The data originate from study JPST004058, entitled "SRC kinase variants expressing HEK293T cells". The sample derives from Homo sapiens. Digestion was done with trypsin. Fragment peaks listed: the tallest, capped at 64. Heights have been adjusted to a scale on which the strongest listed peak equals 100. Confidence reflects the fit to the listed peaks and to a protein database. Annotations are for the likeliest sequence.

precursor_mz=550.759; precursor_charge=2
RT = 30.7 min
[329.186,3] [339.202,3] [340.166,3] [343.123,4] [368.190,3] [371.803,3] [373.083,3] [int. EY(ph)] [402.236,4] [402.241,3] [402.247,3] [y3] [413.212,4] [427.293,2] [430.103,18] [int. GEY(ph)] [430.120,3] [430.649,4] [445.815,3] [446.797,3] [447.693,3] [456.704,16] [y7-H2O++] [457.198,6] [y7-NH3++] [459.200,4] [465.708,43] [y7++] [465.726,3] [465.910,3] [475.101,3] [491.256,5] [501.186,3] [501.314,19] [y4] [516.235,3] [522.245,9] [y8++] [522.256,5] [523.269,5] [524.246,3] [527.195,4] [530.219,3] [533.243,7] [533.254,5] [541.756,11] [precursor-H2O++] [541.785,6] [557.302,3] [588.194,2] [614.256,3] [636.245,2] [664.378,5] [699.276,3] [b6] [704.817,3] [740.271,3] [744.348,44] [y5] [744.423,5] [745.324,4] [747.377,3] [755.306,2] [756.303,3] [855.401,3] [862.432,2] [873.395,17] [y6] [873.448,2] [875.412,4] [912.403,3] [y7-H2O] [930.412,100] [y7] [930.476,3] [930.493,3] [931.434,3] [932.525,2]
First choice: GIGEY(ph)VNIR
Est. probability: 99%
Molecular formula: C45H74N13O17P
Cleavages seen: 6 of 8
Protein match: Pre-mRNA-splicing factor ATP-dependent RNA helicase PRP16 (DHX38, Q92620)
Organism: Homo sapiens
Order not fixed by the main ion series: N7-R9